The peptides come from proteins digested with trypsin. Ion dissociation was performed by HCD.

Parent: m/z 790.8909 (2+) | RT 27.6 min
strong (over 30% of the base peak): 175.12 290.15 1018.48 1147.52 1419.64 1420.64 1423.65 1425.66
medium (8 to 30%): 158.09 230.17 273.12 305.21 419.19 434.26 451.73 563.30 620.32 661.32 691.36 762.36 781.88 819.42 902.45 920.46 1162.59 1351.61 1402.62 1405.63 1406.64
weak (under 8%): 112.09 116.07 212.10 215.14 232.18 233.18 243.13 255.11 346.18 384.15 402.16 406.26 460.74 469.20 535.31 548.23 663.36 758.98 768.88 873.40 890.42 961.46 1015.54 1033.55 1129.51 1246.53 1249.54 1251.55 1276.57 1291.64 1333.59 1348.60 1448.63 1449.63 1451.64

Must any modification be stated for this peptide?
Yes, the peptide has a TMTpro tag on the N-terminus.

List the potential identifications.
(tmtpro)-EEGAQTLEEDR [firm, 99%]

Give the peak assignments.
175.12 y1
290.15 y2
1018.48 y9
1147.52 y10
419.19 y3
434.26 b1
691.36 b4
819.42 b5
920.46 b6
563.30 b2
620.32 b3
273.12 y2-NH3
158.09 y1-NH3
762.36 y6
781.88 p-H2O++
902.45 b6-H2O
305.21 tag ion
661.32 y5
1162.59 b8
112.09 imm(R-NH3)
548.23 y4
406.26 a1
1033.55 b7
890.42 y7
961.46 y8
663.36 a4
1129.51 y10-H2O
1291.64 b9
402.16 y3-NH3
1015.54 b7-H2O
215.14 internal TL
535.31 a2
873.40 y7-NH3
243.13 internal LE

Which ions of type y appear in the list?
y1, y2, y3, y4, y5, y6, y7, y8, y9 and y10.

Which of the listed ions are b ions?
b1, b2, b3, b4, b5, b6, b7, b8 and b9.

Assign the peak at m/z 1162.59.
The signal at m/z 1162.59 corresponds to b8, namely the first 8 residues (EEGAQTLE), charge 1+.